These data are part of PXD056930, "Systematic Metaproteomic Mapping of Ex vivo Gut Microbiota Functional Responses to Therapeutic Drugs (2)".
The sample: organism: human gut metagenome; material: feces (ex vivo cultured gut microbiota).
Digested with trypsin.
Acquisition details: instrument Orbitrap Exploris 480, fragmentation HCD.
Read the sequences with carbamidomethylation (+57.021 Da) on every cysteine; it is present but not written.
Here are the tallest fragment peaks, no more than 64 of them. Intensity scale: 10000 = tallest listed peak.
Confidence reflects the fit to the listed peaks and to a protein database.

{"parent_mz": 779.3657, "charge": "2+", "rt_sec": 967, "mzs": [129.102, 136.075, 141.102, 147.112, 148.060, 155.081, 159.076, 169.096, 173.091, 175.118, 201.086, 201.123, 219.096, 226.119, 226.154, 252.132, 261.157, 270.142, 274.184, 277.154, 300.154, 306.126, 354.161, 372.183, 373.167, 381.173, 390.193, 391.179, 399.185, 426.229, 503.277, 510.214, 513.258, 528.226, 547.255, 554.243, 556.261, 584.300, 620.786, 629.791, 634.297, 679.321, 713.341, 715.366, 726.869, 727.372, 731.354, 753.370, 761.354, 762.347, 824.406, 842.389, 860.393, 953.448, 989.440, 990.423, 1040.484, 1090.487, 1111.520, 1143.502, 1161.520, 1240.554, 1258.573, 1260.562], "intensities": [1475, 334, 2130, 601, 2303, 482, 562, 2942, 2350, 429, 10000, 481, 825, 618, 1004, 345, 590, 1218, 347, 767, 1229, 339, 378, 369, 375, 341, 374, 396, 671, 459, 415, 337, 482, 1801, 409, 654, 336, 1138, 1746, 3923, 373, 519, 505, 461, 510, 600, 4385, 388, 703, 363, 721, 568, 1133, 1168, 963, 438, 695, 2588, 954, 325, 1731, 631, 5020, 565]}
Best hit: VEAPATEEPKAESAE - 99%
Chemical formula: C65H104N16O28 | Theoretical neutral mass: 1556.7206 Da | Share of listed intensity explained: 74% | Backbone bonds with an ion: 10 of 14 | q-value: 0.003 | Neutral mass: 1556.717 Da
Fragment matches: 148.060 [y1], 219.096 [y2], 306.126 [y3], 634.297 [y6], 731.354 [y7], 860.393 [y8], 989.440 [y9], 1090.487 [y10], 1161.520 [y11], 1258.573 [y12], 629.791 [y12²⁺], 300.154 [b3], 201.086 [y2-H2O], 713.341 [y7-H2O], 842.389 [y8-H2O], 1143.502 [y11-H2O], 1240.554 [y12-H2O], 620.786 [y12-H2O²⁺], 201.123 [a2], 141.102 [internal AP-CO], 155.081 [internal AT-H2O], 159.076 [internal SA], 169.096 [internal AP], 173.091 [internal AT], 226.154 [internal PK], 252.132 [internal PAT-H2O], 270.142 [internal PAT], 399.185 [internal PATE], 528.226 [internal PATEE], 584.300 [internal PKAESA]